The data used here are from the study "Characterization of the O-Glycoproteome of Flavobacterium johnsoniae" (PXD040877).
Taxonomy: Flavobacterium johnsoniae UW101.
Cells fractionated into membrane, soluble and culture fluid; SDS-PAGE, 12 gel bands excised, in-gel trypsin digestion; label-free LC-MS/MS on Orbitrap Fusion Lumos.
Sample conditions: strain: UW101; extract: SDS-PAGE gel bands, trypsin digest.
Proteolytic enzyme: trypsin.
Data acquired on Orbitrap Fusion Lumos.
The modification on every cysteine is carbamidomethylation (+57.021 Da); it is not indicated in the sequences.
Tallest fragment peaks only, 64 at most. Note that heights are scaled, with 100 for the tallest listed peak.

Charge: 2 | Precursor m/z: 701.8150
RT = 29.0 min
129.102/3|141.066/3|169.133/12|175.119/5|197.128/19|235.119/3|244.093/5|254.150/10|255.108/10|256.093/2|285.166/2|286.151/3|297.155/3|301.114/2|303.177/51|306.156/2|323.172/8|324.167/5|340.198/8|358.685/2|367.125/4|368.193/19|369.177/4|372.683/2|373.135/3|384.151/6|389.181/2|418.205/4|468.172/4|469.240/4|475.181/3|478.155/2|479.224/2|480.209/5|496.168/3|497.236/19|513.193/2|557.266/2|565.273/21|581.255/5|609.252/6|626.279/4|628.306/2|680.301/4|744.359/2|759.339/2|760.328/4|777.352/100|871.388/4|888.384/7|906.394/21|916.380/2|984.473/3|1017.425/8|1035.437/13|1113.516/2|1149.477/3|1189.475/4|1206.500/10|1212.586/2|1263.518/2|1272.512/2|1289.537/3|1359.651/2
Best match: (+26.02)-LGGNEEPDFDQR
Estimated probability: 65%
Not ruled out: anything else (35%)
Ions assigned: {"777.352": "y6", "303.177": "y2", "565.273": "y4", "906.394": "y7", "368.193": "b4", "197.128": "b2", "497.236": "b5", "1035.437": "y8", "169.133": "a2", "1206.500": "y10", "254.150": "b3", "1017.425": "y8-18", "340.198": "a4", "888.384": "y7-18", "609.252": "b6-17", "175.119": "y1", "244.093": "int(NE)", "480.209": "b5-17", "418.205": "y3", "760.328": "y6-17", "680.301": "y5", "626.279": "b6", "1189.475": "y10-17", "469.240": "a5", "475.181": "int(PDFD)", "286.151": "y2-17", "373.135": "int(NEE)", "1149.477": "y9", "759.339": "y6-18", "301.114": "int(GNE)", "389.181": "y6(2+)", "479.224": "b5-18", "285.166": "y2-18", "1263.518": "y11"}